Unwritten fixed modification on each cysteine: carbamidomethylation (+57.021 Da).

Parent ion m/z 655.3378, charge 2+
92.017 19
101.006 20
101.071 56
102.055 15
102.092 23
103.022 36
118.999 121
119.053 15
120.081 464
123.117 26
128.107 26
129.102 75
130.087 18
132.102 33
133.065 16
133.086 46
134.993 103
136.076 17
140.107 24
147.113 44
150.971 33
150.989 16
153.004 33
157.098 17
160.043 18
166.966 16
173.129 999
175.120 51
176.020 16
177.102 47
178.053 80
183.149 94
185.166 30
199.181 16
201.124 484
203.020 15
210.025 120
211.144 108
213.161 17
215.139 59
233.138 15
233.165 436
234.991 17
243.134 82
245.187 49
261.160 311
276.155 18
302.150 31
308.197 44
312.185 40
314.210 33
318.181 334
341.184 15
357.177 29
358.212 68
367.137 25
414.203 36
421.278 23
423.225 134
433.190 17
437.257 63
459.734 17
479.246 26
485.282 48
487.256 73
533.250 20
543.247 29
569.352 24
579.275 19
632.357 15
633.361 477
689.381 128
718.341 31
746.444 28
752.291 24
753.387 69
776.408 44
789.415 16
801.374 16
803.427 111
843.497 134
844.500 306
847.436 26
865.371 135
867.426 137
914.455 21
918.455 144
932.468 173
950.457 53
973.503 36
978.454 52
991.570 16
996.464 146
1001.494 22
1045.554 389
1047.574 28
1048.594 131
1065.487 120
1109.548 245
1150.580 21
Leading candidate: TVIENPLEM(ox)LL and a sodium ion in place of a proton (+21.982 Da), position not fixed by the fragments
How sure: probable
Close rivals: none
Protein match: Dihydrolipoyllysine-residue acetyltransferase component of pyruvate dehydrogenase complex, mitochondrial (LAT1, P12695); Position in protein: 472-482
Ions assigned: y1 = 132.102; y2 = 245.187; y4 = 543.247; y6 = 753.387; y7 = 867.426; y8 = 996.464; y9 = 1109.548; b2 = 201.124; b3 = 314.210; b8 = 918.455; b9 = 1065.487; y4-CH4SO = 479.246; y6-CH4SO = 689.381; y7-CH4SO = 803.427; y8-CH4SO = 932.468; y8-H2O = 978.454; y9-CH4SO = 1045.554; b9-CH4SO = 1001.494; a2 = 173.129; internal IEN = 357.177; E immonium = 102.055

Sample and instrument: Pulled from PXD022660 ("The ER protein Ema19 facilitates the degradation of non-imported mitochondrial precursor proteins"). The study covers Chlamydomonas reinhardtii and Saccharomyces cerevisiae. Conditions of this sample: material: cell lysate; medium: full medium with 2% glucose; extract: GFP-Trap co-immunoprecipitation, on-bead tryptic digest. The protease used was trypsin. The peptides were measured on Q Exactive HF. Multiply charged fragments may be listed at their singly charged m/z, since the data were charge-deconvoluted.